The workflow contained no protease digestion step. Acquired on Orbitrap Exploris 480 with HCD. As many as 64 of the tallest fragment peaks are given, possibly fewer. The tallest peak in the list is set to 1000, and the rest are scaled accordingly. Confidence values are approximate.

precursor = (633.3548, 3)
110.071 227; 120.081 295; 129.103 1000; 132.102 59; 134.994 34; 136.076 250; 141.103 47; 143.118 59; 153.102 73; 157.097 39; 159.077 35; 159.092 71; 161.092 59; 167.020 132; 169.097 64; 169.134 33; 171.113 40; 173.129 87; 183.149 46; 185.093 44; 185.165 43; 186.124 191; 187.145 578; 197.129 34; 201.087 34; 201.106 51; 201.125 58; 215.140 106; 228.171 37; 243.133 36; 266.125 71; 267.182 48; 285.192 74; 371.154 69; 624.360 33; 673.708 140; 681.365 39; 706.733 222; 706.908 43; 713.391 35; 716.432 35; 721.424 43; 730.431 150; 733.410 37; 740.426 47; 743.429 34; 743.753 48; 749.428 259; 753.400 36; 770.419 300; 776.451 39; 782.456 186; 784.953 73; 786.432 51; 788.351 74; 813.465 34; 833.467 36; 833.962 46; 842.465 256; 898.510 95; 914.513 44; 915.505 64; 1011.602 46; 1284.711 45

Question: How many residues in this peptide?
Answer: Its length is 17 residues.

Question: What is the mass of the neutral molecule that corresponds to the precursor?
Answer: 1897.043 Da, where the mass equals 3 times (m/z − 1.00728).

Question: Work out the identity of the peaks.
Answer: y7 = 770.419; y8 = 898.510; y9 = 1011.602; y11 = 1284.711; y12++ = 706.908; y14++ = 784.953; y15++ = 842.465; b2 = 215.140; b14++ = 776.451; y2-H2O = 201.087; y15-H2O++ = 833.467; b2-H2O = 197.129; a2 = 187.145; internal GVK = 285.192; imm. W = 159.092; y15-H2O++ isotope = 833.962

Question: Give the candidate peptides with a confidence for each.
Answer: TLDGVKSWLKPRLGQEA - 99%

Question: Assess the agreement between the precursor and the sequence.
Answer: We calculate m/z 633.3547, so the error is +0.2 ppm.

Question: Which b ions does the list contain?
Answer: b2 and b14.